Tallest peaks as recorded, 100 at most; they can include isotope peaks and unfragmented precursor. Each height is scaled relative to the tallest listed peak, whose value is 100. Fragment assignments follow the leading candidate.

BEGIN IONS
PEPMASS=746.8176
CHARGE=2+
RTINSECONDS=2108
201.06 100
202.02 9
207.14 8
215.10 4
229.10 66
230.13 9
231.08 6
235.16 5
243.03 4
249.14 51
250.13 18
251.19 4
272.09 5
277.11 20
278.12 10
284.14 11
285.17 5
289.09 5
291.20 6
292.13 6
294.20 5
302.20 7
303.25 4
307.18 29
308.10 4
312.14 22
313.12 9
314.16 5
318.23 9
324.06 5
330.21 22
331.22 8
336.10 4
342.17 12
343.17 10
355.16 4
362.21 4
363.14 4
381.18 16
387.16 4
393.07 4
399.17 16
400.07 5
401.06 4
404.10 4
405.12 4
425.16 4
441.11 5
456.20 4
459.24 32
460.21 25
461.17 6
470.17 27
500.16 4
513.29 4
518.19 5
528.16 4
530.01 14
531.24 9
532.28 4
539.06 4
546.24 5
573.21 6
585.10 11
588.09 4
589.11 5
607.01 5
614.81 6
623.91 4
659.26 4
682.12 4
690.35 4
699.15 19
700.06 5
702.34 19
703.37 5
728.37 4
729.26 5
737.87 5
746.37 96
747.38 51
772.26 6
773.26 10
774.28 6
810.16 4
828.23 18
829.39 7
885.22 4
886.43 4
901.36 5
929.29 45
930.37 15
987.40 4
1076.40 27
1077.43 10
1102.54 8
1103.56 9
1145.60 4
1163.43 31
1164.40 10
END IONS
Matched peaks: y2 at 307.18 | y3 at 470.17 | y4 at 585.10 | y5 at 699.15 | y6 at 828.23 | y7 at 929.29 | y8 at 1076.40 | y9 at 1163.43 | b2 at 229.10 | b3 at 330.21 | y2-H2O at 289.09 | b3-H2O at 312.14 | b4-H2O at 399.17 | b5-H2O at 546.24 | a2 at 201.06 | a3 at 302.20 | b4-H2O isotope at 400.07 | y5 isotope at 700.06 | y6 isotope at 829.39 | y7 isotope at 930.37 | y8 isotope at 1077.43 | y9 isotope at 1164.40
Sequence: DLTSFTENDYC(+57.02)K
Est. probability: 0.99
Modified residues: carbamidomethylation on C11
Elemental formula: C63H93N15O25S
Calculated monoisotopic mass: 1491.6188 Da
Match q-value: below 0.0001
Protein match: Oligopeptide transport ATP-binding protein AppD (appD, P42064)
Protein positions: 76-87
Taxon: Bacillus subtilis
Neutral mass: 1491.621 Da
Stretches of unproven order: D1-L2, C11-K12

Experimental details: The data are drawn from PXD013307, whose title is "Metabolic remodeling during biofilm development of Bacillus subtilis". Sample origin: Bacillus subtilis subsp. subtilis NCIB 3610 = ATCC 6051 = DSM 10. Sample conditions: strain: NCIB 3610; material: pellicle biofilm cells; time: 28 h. The proteins underwent trypsin digestion. Dissociation method: HCD. Fragments were measured at unit resolution, so match them within 0.5 m/z.